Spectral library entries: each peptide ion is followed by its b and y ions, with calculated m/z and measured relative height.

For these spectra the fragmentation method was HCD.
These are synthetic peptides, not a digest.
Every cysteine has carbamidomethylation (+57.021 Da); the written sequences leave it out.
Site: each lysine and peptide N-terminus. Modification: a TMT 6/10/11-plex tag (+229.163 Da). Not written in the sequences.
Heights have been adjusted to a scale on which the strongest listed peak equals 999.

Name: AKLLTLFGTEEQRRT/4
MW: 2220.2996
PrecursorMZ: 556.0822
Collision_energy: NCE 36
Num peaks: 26
120.0655 10 y1
276.1666 71 y2
280.6668 646 y4^2+
301.2073 50 b1
329.7362 151 b2^2+
345.1881 333 y5^2+
386.2783 232 b3^2+
409.7094 30 y6^2+
442.8203 333 b4^2+
460.2332 20 y7^2+
488.7440 61 y8^2+
493.3441 797 b5^2+
549.8862 999 b6^2+
562.2782 81 y9^2+
618.8202 121 y10^2+
623.4204 222 b7^2+
641.0405 71 y14^3+
649.3873 81 b13^3+
651.9311 242 b8^2+
669.3441 131 y11^2+
702.4550 111 b9^2+
725.8860 50 y12^2+
766.9763 101 b10^2+
782.4281 40 y13^2+
831.4976 81 b11^2+
976.4807 10 y8

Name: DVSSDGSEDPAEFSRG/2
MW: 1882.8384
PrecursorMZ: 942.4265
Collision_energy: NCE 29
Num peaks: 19
319.1725 10 y3
345.1971 160 b1
444.2656 110 b2
466.2408 80 y4
531.2976 60 b3
595.2834 10 y5
618.3297 30 b4
733.3566 310 b5
763.3734 999 y7
904.9105 40 b15^2+
1006.4526 50 b8
1121.4796 669 b9
1151.4963 200 y11
1266.5233 20 y12
1289.5695 20 b11
1353.5553 30 y13
1418.6121 30 b12
1440.5874 40 y14
1539.6558 30 y15

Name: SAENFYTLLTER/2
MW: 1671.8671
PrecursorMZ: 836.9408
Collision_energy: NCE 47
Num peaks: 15
175.1190 879 y1
304.1616 130 y2
317.2022 509 b1
388.2393 350 b2
405.2092 90 y3
517.2819 480 b3
518.2933 130 y4
631.3249 999 b4
732.4250 60 y6
778.3933 569 b5
895.4883 30 y7
941.4566 170 b6
1042.5043 90 b7
1156.5997 40 y9
1356.6794 20 y11

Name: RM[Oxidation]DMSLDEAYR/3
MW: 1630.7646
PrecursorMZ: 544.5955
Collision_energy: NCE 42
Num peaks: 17
175.1190 999 y1
193.6393 230 b1^2+
267.1570 19 b2^2+
324.6705 192 b3^2+
338.1823 154 y2
386.2713 38 b1
409.2194 500 y3
427.2061 58 y7^2+
433.7067 38 b5^2+
538.2620 807 y4
547.7622 154 b7^2+
612.2835 58 b8^2+
653.2889 557 y5
766.3730 173 y6
853.4050 211 y7
984.4455 211 y8
1099.4724 58 y9

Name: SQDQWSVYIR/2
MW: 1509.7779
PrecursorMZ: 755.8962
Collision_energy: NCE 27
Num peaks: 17
175.1190 490 y1
288.2030 50 y2
317.2022 140 b1
445.2608 90 b2
451.2664 90 y3
550.3348 40 y4
560.2878 999 b3
637.3668 60 y5
688.3463 140 b4
823.4461 50 y6
874.4257 70 b5
951.5047 470 y7
961.4577 90 b6
1060.5261 130 b7
1066.5316 40 y8
1223.5895 80 b8
1336.6735 50 b9

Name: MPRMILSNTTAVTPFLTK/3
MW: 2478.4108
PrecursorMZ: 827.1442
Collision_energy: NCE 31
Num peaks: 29
361.2107 20 b1
376.2757 70 y1
417.7680 150 y5^2+
468.2918 90 y6^2+
477.3234 180 y2
586.8277 20 b8^2+
590.4075 160 y3
637.3516 80 b9^2+
687.8754 240 b10^2+
723.3939 609 b11^2+
737.4759 120 y4
772.9282 619 b12^2+
823.4520 789 b13^2+
834.5287 999 y5
935.5764 330 y6
945.5126 40 b15^2+
971.5732 10 b6
1002.0546 30 b16^2+
1034.6448 100 y7
1052.5785 20 b17^2+
1060.1110 40 y17^2+
1105.6819 60 y8
1172.6482 20 b8
1206.7295 20 y9
1273.6958 20 b9
1374.7435 30 b10
1445.7806 60 b11
1544.8490 80 b12
1645.8967 70 b13

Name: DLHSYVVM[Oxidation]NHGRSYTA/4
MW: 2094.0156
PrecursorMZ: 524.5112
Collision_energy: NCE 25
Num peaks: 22
191.1026 128 y2
298.1737 819 b3^2+
341.6897 359 b4^2+
345.1971 948 b1
396.1934 102 y7^2+
458.2812 461 b2
472.7556 154 b6^2+
481.2414 128 b10^3+
522.2898 102 b7^2+
526.7325 77 y9^2+
546.5878 154 y14^3+
576.2667 179 y10^2+
584.2825 999 y15^3+
595.3401 154 b3
595.8075 77 b8^2+
625.8010 307 y11^2+
635.6473 128 b14^3+
654.3206 359 y6
669.3299 179 b15^3+
707.3326 333 y12^2+
750.8486 845 y13^2+
791.3795 51 y7

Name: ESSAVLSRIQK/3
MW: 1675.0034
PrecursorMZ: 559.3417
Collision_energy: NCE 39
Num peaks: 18
359.2128 370 b1
376.2757 839 y1
430.7794 80 y5^2+
446.2448 180 b2
487.3214 230 y6^2+
504.3343 719 y2
530.3034 290 b8^2+
533.2769 210 b3
536.8557 90 y7^2+
572.3742 80 y8^2+
604.3140 949 b4
615.8902 110 y9^2+
617.4184 490 y3
650.8748 70 b10^2+
659.4062 639 y10^2+
703.3824 999 b5
816.4664 240 b6
903.4985 140 b7

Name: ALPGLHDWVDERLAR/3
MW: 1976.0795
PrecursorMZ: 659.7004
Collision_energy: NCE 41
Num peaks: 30
175.1190 619 y1
246.1561 120 y2
258.1743 160 y4^2+
301.2073 999 b1
322.6956 629 y5^2+
359.2401 250 y3
380.2090 40 y6^2+
409.7579 120 b6^2+
414.2914 929 b2
429.7432 20 y7^2+
467.2714 320 b7^2+
511.3441 40 b3
515.3412 50 y4
522.7829 280 y8^2+
560.3110 20 b8^2+
568.3656 579 b4
580.2964 20 y9^2+
644.3839 90 y5
648.8258 40 y10^2+
667.3588 10 b10^2+
681.4497 360 b5
705.3679 20 y11^2+
733.8786 20 y12^2+
759.4108 30 y6
782.4050 70 y13^2+
809.9306 10 b12^2+
818.5086 10 b6
858.4792 20 y7
933.5355 40 b7
1044.5585 40 y8

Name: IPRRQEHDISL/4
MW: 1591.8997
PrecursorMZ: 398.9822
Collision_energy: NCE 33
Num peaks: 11
110.0706 30 H immonium
132.1019 90 y1
219.1339 50 y2
337.2083 30 b6^3+
382.8946 60 b7^3+
421.2369 999 b8^3+
458.9316 60 b9^3+
487.9423 50 b10^3+
505.3088 40 b6^2+
573.8383 10 b7^2+
631.3518 30 b8^2+

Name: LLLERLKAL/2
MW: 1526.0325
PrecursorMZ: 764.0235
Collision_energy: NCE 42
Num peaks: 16
343.2543 999 b1
415.2947 130 y5^2+
427.7867 80 b5^2+
456.3383 699 b2
560.3969 280 y3
569.4224 340 b3
592.9000 70 y8^2+
662.9576 310 b7^2+
673.4810 220 y4
698.4650 420 b4
829.5821 220 y5
854.5661 120 b5
958.6247 150 y6
967.6501 120 b6
1071.7087 250 y7
1184.7928 430 y8

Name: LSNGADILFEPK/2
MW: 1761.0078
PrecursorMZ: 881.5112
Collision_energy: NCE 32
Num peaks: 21
343.2543 180 b1
376.2757 60 y1
430.2863 70 b2
473.3285 999 y2
544.3292 70 b3
601.3507 50 b4
602.3711 150 y3
672.3878 70 b5
749.4395 160 y4
787.4147 430 b6
862.5236 130 y5
900.4988 210 b7
975.6076 170 y6
1013.5829 220 b8
1090.6345 50 y7
1160.6512 160 b9
1161.6716 60 y8
1218.6931 40 y9
1289.6938 390 b10
1332.7361 30 y10
1419.7681 90 y11